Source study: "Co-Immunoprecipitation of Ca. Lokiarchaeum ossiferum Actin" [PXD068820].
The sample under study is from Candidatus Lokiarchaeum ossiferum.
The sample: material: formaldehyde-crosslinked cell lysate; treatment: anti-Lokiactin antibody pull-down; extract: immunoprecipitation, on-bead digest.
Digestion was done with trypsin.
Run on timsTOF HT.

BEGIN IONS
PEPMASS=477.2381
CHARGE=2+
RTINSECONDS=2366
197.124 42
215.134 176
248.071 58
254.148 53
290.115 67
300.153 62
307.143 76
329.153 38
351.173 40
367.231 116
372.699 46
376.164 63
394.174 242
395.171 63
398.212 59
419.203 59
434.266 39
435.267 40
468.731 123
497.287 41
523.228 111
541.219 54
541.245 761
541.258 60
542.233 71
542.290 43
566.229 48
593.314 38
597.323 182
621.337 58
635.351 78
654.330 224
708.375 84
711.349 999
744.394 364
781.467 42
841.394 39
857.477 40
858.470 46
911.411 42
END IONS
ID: ELGIFSC[Carbamidomethyl]K
Chance of being right: 0.99
PTMs: carbamidomethylation on C7
Formula: C42H68N10O13S
Monoisotopic mass: 952.4688 Da
Precursor error: -7.5 ppm
Bonds covered: 5 of 7
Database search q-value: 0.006
Source protein: Aminopeptidase (NEF87_002582, A0ABY6HVA7)
Species: Candidatus Lokiarchaeum
Ion assignments:
  307.143 y2
  394.174 y3
  541.245 y4
  654.330 y5
  711.349 y6
  300.153 b3
  290.115 y2-NH3
  376.164 y3-H2O
  523.228 y4-H2O
  542.290 b5-H2O
  468.731 p-NH3++
  248.071 internal-SC[Carbamidomethyl]